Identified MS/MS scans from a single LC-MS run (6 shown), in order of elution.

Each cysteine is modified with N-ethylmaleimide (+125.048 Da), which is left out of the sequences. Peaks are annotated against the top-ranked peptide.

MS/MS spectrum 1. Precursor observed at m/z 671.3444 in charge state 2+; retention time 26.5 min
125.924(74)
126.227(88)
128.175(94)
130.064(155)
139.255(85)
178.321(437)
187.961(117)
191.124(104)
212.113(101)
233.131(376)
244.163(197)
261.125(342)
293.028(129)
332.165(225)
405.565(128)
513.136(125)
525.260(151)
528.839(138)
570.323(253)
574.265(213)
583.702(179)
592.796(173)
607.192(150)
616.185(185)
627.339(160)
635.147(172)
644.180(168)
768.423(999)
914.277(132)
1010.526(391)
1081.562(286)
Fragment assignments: 233.131 (a2), 244.163 (y2), 261.125 (b2), 332.165 (b3), 570.323 (y6), 574.265 (b5), 768.423 (y8), 1010.526 (y10), 1081.562 (y11)
Leading candidate: M(+15.99)LANQPTPAGTPK
Posterior probability: 90%
Modified residues: oxidation on M1

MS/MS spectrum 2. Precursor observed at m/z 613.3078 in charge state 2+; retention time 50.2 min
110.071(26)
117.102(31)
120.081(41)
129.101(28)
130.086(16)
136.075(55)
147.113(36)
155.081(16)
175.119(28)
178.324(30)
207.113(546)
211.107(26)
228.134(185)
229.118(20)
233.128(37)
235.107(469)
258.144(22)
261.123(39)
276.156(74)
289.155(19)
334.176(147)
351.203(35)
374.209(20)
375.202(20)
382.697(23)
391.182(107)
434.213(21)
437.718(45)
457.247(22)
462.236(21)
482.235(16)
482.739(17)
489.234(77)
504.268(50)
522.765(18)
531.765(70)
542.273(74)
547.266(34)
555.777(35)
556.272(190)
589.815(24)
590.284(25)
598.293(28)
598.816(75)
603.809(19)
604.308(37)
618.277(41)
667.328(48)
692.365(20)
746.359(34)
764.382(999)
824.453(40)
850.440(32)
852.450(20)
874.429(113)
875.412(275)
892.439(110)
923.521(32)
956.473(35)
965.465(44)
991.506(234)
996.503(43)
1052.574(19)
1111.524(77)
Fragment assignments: 120.081 (imm. F), 129.101 (y1-H2O), 130.086 (y1-NH3), 136.075 (imm. Y), 147.113 (y1), 207.113 (a2), 228.134 (int VQ), 229.118 (int ID), 233.128 (int PY-CO), 235.107 (b2), 258.144 (y2-H2O), 261.123 (int PY), 276.156 (y2), 334.176 (b3), 374.209 (int PYI), 375.202 (int FVQ), 382.697 (y6(2+)), 391.182 (y3), 437.718 (y7-H2O(2+)), 462.236 (b4), 489.234 (int PYID), 504.268 (y4), 604.308 (precursor-H2O(2+)), 618.277 (int PYIDE), 667.328 (y5), 764.382 (y6), 874.429 (y7-H2O), 875.412 (y7-NH3), 892.439 (y7), 991.506 (y8)
Leading candidate: SFVQPYIDEK
Posterior probability: 99%
Modified residues: none

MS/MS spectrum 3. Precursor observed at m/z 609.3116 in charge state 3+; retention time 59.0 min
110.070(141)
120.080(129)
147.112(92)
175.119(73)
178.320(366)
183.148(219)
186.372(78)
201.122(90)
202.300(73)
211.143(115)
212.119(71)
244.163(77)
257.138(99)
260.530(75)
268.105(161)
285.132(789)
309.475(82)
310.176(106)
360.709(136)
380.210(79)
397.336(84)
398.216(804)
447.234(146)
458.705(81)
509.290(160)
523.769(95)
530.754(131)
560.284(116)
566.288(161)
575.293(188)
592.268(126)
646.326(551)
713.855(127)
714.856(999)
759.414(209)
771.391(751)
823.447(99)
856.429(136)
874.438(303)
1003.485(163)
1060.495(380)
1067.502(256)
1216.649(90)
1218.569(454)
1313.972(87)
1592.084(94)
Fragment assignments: 110.070 (imm. H), 120.080 (imm. F), 147.112 (y1), 183.148 (int LP-CO), 201.122 (int IS), 211.143 (int LP), 257.138 (a2), 285.132 (b2), 310.176 (y2), 380.210 (y6(2+)), 398.216 (b3), 447.234 (y3), 530.754 (y9(2+)), 560.284 (y15(3+)), 575.293 (y4), 646.326 (y5), 714.856 (y13(2+)), 759.414 (y6), 771.391 (y14(2+)), 823.447 (b8), 856.429 (y7-H2O), 874.438 (y7), 1003.485 (y8), 1060.495 (y9), 1067.502 (b10), 1218.569 (y11)
Leading candidate: FHLPISAGEDIAQHYK
Posterior probability: 99%
Modified residues: none

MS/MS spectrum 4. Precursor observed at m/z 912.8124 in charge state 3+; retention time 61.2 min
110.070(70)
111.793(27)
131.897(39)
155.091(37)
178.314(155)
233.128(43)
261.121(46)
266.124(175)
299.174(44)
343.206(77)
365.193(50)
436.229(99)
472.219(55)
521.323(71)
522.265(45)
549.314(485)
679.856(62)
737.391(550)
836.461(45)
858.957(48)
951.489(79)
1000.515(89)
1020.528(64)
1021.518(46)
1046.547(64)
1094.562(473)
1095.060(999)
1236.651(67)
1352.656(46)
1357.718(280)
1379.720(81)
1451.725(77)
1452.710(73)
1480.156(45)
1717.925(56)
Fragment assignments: 110.070 (imm. H), 233.128 (int YP-CO), 261.121 (int YP), 266.124 (b2), 343.206 (y3), 365.193 (b3), 436.229 (b4), 472.219 (int PPNY), 522.265 (y10-NH3(2+)), 549.314 (b5), 737.391 (y7), 836.461 (y8), 858.957 (y16(2+)), 1000.515 (b18(2+)), 1020.528 (b9), 1094.562 (y20(2+)), 1095.060 (y20(2+) isotope), 1357.718 (y13), 1379.720 (b12)
Leading candidate: HQVALPPNYPYVPISSHVPPAEPAR
Posterior probability: 90%
Modified residues: none

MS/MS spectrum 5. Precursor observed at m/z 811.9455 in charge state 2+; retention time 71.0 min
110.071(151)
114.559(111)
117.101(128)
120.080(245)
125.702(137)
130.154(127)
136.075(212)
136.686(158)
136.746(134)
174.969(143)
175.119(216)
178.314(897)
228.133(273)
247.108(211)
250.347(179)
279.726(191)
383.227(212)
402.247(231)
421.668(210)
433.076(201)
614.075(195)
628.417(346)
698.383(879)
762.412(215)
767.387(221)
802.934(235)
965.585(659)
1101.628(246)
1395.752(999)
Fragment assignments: 110.071 (imm. H), 175.119 (y1), 228.133 (b2), 402.247 (y3), 628.417 (y5), 698.383 (y12(2+)), 762.412 (y13(2+)), 802.934 (precursor-H2O(2+)), 965.585 (y8), 1395.752 (y12)
Leading candidate: VQSDDISHILLLNR
Posterior probability: 90%
Modified residues: none

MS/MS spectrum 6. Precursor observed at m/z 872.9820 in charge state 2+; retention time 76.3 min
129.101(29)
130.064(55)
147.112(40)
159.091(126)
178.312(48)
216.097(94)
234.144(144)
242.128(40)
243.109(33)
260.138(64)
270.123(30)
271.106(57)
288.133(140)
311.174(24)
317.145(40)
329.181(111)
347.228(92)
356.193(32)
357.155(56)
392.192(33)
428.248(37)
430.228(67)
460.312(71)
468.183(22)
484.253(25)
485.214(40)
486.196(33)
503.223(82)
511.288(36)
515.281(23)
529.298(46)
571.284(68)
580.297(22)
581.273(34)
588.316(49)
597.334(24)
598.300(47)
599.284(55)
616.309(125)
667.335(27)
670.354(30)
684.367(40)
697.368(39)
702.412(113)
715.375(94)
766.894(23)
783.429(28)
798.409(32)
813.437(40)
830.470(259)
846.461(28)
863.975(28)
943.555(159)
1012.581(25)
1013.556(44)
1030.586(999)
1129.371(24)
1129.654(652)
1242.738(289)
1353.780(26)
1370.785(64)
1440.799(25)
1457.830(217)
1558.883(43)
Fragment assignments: 129.101 (y1-H2O), 147.112 (y1), 159.091 (imm. W), 216.097 (int SQ), 234.144 (y2), 243.109 (int QN), 260.138 (a2), 270.123 (b2-H2O), 288.133 (b2), 317.145 (int TSQ), 329.181 (int SQL), 347.228 (y3), 356.193 (int IQN), 357.155 (b3-H2O), 428.248 (int SQLV), 430.228 (int TSQL), 460.312 (y4), 484.253 (int IQNQ), 485.214 (b4-H2O), 486.196 (b4-NH3), 503.223 (b4), 588.316 (a5), 598.300 (b5-H2O), 599.284 (b5-NH3), 616.309 (b5), 697.368 (b6-H2O), 702.412 (y6), 715.375 (b6), 813.437 (y7-NH3), 830.470 (y7), 863.975 (precursor-H2O(2+)), 943.555 (y8), 1012.581 (y9-H2O), 1013.556 (y9-NH3), 1030.586 (y9), 1129.654 (y10), 1242.738 (y11), 1353.780 (y12-NH3), 1370.785 (y12), 1440.799 (y13-NH3), 1457.830 (y13), 1558.883 (y14)
Leading candidate: WTSQLVSIQNQLLSK
Posterior probability: 99%
Modified residues: none

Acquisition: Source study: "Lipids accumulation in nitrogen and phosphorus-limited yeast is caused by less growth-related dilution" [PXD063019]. Species in the dataset: Yarrowia lipolytica and Rhodotorula toruloides. Sample details: strain: IFO0880; material: cells; method: label-free data-dependent acquisition, Orbitrap Fusion Lumos. The protein sample was treated with trypsin for digestion. Fragmentation = HCD.